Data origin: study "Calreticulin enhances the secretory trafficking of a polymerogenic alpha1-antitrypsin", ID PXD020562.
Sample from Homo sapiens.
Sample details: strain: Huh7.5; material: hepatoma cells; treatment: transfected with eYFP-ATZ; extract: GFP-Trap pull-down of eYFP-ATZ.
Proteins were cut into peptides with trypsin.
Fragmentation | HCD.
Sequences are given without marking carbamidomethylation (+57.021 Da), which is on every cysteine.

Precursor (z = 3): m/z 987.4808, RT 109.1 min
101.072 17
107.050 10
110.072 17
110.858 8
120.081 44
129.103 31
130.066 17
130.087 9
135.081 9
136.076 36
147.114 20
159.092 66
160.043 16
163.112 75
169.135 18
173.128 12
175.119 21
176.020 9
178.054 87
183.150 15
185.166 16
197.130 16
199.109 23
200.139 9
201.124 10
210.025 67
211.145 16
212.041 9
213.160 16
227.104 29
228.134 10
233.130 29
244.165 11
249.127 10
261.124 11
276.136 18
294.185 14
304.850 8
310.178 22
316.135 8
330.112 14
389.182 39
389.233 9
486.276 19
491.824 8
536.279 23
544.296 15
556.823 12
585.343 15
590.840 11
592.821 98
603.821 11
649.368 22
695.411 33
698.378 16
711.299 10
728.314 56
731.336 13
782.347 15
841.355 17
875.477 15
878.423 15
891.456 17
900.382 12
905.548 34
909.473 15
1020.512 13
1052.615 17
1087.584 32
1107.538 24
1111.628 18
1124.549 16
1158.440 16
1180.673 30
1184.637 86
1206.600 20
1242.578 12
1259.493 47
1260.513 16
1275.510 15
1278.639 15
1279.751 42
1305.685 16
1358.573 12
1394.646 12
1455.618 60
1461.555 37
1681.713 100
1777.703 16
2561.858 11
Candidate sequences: {"KPTPASIPLFQVPEPVTSCEAYEEDR": "90%"}
Chemical formula: C131H202N32O44S | Calculated monoisotopic mass: 2959.4273 Da | Bond coverage: 11 of 25 | Organism: Homo sapiens | Residues whose order the peaks leave open: K1-I7, P8-L9, P13-E14, S18-A21, Y22-D25
Ions assigned: y(14) (1681.713), y(12) (1455.618), y(12) 2+ (728.314), y(10) (1259.493), immonium F (120.081), b(12) (1279.751), immonium Y (136.076), b(9) (905.548), b(7) (695.411), b(11) (1180.673), b(3)-NH3 (310.178), y(1) (175.119), PLFQ internal (486.276), immonium Q (101.072), b(10) (1052.615), y(14) 2+ (841.355), y(9) (1158.440), PLFQV internal (585.343), y(11) (1358.573), b(11) 2+ (590.840), y(5) (711.299)
Probably mixed in: KPEDWDEEMDGEWEPPVIQNPEYK, 3+, precursor 987.43. Ions: y(1) (147.114), y(7) (891.456), b(7) (900.382), y(9) (1087.584), y(10) (1184.637), b(12) (1461.555)